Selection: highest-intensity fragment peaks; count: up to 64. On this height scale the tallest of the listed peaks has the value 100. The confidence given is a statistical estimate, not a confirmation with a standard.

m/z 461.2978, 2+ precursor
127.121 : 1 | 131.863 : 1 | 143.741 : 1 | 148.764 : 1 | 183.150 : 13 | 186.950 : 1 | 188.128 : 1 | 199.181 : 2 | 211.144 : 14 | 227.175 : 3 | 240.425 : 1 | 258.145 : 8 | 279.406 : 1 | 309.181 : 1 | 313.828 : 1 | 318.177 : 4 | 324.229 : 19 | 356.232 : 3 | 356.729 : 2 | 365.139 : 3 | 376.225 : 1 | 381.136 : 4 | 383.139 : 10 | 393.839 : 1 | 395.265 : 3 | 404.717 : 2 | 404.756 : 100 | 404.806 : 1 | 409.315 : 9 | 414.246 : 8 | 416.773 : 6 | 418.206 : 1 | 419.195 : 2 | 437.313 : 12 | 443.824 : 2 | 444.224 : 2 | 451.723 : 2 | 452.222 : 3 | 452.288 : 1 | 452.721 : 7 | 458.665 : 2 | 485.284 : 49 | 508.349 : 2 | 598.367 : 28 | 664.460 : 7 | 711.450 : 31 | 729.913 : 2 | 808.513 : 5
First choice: LPLLARPAA
Reliability: 0.95
Mods: none
Formula: C43H76N12O10
Theoretical neutral mass: 920.5807 Da
Precursor error: +0.3 ppm
Share of listed intensity explained: 81%
Cleavages seen: 7 of 8
From protein: Thioredoxin domain-containing protein 5 (TXNDC5, Q8NBS9)
Residues: 9-17
Species: Homo sapiens
Neutral mass: 920.581 Da
Matched peaks:
127.121 : 1 (unknown) | 131.863 : 1 (unknown) | 143.741 : 1 (unknown) | 148.764 : 1 (unknown) | 183.150 : 13 (a2) | 186.950 : 1 (unknown) | 188.128 : 1 (unknown) | 199.181 : 2 (int(LL-CO)) | 211.144 : 14 (b2) | 227.175 : 3 (int(LL)) | 240.425 : 1 (unknown) | 258.145 : 8 (y3) | 279.406 : 1 (unknown) | 309.181 : 1 (unknown) | 313.828 : 1 (unknown) | 318.177 : 4 (unknown) | 324.229 : 19 (b3) | 356.232 : 3 (y7++) | 356.729 : 2 (unknown) | 365.139 : 3 (unknown) | 376.225 : 1 (unknown) | 381.136 : 4 (unknown) | 383.139 : 10 (unknown) | 393.839 : 1 (unknown) | 395.265 : 3 (int(PLLA)) | 404.717 : 2 (unknown) | 404.756 : 100 (y8++) | 404.806 : 1 (unknown) | 409.315 : 9 (a4) | 414.246 : 8 (y4) | 416.773 : 6 (b8++) | 418.206 : 1 (unknown) | 419.195 : 2 (unknown) | 437.313 : 12 (b4) | 443.824 : 2 (unknown) | 444.224 : 2 (unknown) | 451.723 : 2 (unknown) | 452.222 : 3 (unknown) | 452.288 : 1 (p-H2O++) | 452.721 : 7 (unknown) | 458.665 : 2 (unknown) | 485.284 : 49 (y5) | 508.349 : 2 (b5) | 598.367 : 28 (y6) | 664.460 : 7 (unknown) | 711.450 : 31 (y7) | 729.913 : 2 (unknown) | 808.513 : 5 (unknown)

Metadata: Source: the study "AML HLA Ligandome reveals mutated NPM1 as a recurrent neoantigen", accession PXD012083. Organism: Homo sapiens. The sample: material: peripheral blood mononuclear cells; clinical group: acute myeloid leukemia; extract: HLA-bound peptides (immunoprecipitation). These peptides were analyzed without prior protease digestion. These are CID spectra.